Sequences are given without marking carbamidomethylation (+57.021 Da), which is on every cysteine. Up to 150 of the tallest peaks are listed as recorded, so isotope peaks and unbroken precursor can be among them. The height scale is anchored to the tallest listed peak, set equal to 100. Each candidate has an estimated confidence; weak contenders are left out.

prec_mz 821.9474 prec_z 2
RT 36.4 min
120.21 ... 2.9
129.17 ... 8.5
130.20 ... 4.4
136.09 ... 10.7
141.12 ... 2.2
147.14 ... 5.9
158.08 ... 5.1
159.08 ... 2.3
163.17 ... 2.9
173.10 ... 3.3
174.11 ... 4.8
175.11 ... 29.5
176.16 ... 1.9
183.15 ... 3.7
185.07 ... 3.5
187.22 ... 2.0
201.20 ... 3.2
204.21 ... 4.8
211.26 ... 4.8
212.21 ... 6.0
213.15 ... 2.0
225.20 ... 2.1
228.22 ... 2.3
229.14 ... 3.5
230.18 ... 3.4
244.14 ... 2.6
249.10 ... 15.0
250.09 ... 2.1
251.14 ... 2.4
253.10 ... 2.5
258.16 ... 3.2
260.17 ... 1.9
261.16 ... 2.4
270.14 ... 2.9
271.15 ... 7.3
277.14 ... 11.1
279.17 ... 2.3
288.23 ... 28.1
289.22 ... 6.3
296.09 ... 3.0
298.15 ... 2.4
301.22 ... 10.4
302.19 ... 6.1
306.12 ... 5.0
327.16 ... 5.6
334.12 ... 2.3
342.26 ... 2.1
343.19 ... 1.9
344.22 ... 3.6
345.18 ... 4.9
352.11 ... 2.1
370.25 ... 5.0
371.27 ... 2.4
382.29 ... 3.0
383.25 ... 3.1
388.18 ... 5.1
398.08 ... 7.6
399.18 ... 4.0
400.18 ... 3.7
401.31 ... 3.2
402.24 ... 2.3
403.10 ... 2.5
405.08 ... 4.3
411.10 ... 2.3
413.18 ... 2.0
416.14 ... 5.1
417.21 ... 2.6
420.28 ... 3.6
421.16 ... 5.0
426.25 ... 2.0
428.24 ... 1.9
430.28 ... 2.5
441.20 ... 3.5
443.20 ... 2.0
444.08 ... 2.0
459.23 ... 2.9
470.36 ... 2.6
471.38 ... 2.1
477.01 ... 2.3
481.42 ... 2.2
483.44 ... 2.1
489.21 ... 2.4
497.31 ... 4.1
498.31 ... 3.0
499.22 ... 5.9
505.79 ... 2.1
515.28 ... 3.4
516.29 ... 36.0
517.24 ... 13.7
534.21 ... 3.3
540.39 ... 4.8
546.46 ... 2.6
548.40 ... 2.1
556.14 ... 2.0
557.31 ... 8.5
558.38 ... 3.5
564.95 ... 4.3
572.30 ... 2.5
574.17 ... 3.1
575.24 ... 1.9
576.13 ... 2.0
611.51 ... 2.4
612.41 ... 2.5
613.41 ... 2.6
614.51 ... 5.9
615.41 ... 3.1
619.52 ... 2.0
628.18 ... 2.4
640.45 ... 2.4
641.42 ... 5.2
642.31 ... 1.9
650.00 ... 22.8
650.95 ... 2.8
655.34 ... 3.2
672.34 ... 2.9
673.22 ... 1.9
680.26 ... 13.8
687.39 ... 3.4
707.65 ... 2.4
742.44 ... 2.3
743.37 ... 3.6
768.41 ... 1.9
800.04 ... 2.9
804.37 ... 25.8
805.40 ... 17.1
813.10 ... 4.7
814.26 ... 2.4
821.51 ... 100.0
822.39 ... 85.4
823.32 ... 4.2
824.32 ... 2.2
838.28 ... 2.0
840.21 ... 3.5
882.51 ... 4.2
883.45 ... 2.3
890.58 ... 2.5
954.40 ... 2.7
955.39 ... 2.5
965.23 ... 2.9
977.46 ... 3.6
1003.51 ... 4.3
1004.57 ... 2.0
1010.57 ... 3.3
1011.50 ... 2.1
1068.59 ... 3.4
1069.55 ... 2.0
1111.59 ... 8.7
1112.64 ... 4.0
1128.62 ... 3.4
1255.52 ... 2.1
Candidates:
  GTADAVTQNLDIIRR [0.98]
Modifications: none
Chemical formula: C68H119N23O24
Cleavages seen: 6 of 14
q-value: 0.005
From protein: Glucose-1-phosphate adenylyltransferase (glgC, P0A6V3)
Position in protein: 116-130
Order taken from the database: G1-D4, T7-L10, I12-R14
Peaks accounted for: 175.11 is y1; 557.31 is y4; 672.34 is y5; 1128.62 is y9; 564.95 is y9^2; 614.51 is y10^2; 650.00 is y11^2; 345.18 is b4; 416.14 is b5; 515.28 is b6; 158.08 is y1-NH3; 426.25 is y3-H2O; 540.39 is y4-NH3; 655.34 is y5-NH3; 882.51 is y7-NH3; 1010.57 is y8-NH3; 1111.59 is y9-NH3; 141.12 is b2-H2O; 212.21 is b3-H2O; 327.16 is b4-H2O; 398.08 is b5-H2O; 497.31 is b6-H2O; 954.40 is b10-NH3; 1068.59 is b11-H2O; 388.18 is a5; 813.10 is precursor-H2O^2; 558.38 is y4 M+1; 883.45 is y7-NH3 M+1; 1011.50 is y8-NH3 M+1; 1112.64 is y9-NH3 M+1

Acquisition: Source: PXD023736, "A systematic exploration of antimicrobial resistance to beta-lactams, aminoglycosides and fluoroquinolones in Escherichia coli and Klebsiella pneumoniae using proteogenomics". Sampled organism(s): Escherichia coli. Clinical Escherichia coli and Klebsiella pneumoniae isolates were profiled by whole genome sequencing, broth microdilution susceptibility testing and shotgun proteomics to see which antimicrobial resistance proteins can be detected by LC-MS/MS and explain resistance to beta-lactams, aminoglycosides and fluoroquinolones. Protein abundances, including porins, were compared between resistant and susceptible isolates. Sample conditions: material: cell pellet; medium: Mueller-Hinton II broth; time: overnight culture. Digest: trypsin. Fragmentation by HCD; spectra measured on Orbitrap Fusion Lumos. Fragment masses are of low resolution, good to about 0.5 m/z.